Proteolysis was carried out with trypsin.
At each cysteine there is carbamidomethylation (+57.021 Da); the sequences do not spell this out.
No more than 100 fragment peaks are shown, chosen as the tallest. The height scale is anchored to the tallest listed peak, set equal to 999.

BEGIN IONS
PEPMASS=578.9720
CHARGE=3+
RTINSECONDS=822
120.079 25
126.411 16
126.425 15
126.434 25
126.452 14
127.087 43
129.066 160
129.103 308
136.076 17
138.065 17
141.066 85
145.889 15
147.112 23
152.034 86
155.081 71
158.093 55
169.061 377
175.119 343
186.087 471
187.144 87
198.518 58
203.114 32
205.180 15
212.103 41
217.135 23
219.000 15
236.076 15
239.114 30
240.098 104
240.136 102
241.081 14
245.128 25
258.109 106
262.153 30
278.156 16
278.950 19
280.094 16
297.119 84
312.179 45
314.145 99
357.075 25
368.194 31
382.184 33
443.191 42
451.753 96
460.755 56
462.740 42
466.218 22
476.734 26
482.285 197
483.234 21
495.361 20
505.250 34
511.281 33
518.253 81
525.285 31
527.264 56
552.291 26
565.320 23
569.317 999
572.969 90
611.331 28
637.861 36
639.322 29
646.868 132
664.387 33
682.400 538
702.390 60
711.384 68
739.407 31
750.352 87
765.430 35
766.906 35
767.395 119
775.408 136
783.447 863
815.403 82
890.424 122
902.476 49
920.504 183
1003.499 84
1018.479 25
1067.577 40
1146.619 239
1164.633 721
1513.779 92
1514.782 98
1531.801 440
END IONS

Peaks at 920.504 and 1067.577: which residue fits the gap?
The gap equals 147.073 and corresponds to phenylalanine (F), which has a residue mass of 147.068.

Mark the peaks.
175.119,y1 +R
312.179,y2 +H
482.285,y4 +GL
569.317,y5 +S
682.400,y6 +I
783.447,y7 +T
920.504,y8 +H
460.755,y8^2+
1067.577,y9 +F
1164.633,y10 +P
646.868,y11^2+ +K
711.384,y12^2+ +E
775.408,y13^2+ +Q
186.087,b2 +GQ
314.145,b3 +Q
443.191,b4 +E
815.403,b7 +KPF
476.734,b8^2+ +H
527.264,b9^2+ +T
552.291,y5-NH3
664.387,y6-H2O
765.430,y7-H2O
451.753,y8-H2O^2+
525.285,y9-H2O^2+
1146.619,y10-H2O
637.861,y11-H2O^2+
702.390,y12-H2O^2+
1531.801,y13-H2O
766.906,y13-NH3^2+
169.061,b2-NH3
297.119,b3-NH3
518.253,b9-H2O^2+
158.093,a2
572.969,p-H2O^3+
217.135,internal PF-CO
239.114,internal HT
240.098,internal QE-H2O
245.128,internal PF
258.109,internal QE
382.184,internal PFH
483.234,internal PFHT
120.079,Imm-F

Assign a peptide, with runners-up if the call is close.
GQQEKPFHTISGLHR
Match confidence: confident, 99%

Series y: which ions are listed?
y1, y2, y4, y5, y6, y7, y8, y9, y10, y11, y12 and y13.

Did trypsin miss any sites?
None present.

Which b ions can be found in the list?
b2, b3, b4, b7, b8 and b9.

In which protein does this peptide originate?
Peptidyl-prolyl cis-trans isomerase-like 1 (SMACR_08479, A0A8S8ZM79), residues 200 to 214.